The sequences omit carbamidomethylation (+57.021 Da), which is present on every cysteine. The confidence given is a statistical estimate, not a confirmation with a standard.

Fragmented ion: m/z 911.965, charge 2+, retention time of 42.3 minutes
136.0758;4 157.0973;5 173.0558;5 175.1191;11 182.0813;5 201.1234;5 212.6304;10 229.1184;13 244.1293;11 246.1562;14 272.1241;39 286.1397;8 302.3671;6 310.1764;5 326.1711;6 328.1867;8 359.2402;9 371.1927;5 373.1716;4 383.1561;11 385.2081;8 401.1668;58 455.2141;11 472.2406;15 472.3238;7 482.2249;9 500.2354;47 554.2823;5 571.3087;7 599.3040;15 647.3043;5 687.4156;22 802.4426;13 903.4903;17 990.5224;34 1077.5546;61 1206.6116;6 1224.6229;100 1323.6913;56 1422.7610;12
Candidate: DGVEVVFSSTDSQLLAR
Estimated confidence: 99%
Alternatives: n/a
PTMs: none | Molecular formula: C78H127N21O29 | Calculated monoisotopic mass: 1821.9109 Da | Cleavages seen: 14 of 16 | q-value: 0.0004 | Precursor neutral mass: 1821.915 Da | Residues the ladder does not order: D1-G2, S12-Q13
Ion assignments:
136.0758;4[?] 157.0973;5[internal GV] 173.0558;5[b2] 175.1191;11[y1] 182.0813;5[?] 201.1234;5[internal VE-CO] 212.6304;10[?] 229.1184;13[internal VE] 244.1293;11[a3] 246.1562;14[y2] 272.1241;39[b3] 286.1397;8[internal GVE] 302.3671;6[?] 310.1764;5[internal VEV-H2O] 326.1711;6[?] 328.1867;8[internal VEV] 359.2402;9[y3] 371.1927;5[?] 373.1716;4[a4] 383.1561;11[b4-H2O] 385.2081;8[internal GVEV] 401.1668;58[b4] 455.2141;11[?] 472.2406;15[a5] 472.3238;7[y4] 482.2249;9[b5-H2O] 500.2354;47[b5] 554.2823;5[?] 571.3087;7[a6] 599.3040;15[b6] 647.3043;5[?] 687.4156;22[y6] 802.4426;13[y7] 903.4903;17[y8] 990.5224;34[y9] 1077.5546;61[y10] 1206.6116;6[y11-H2O] 1224.6229;100[y11] 1323.6913;56[y12] 1422.7610;12[y13]

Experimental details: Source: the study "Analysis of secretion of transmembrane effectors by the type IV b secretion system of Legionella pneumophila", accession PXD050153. Organism(s): Legionella pneumophila. Sucrose gradient membrane fractionation into 12 fractions, optional 8 M urea extraction, SDS-PAGE, in-gel trypsin/chymotrypsin digestion; Easy-nLC 1200 reversed phase 57 or 87 min gradient, Q Exactive HF data-dependent HCD. The proteins had been digested by trypsin. Peptides were fragmented with HCD.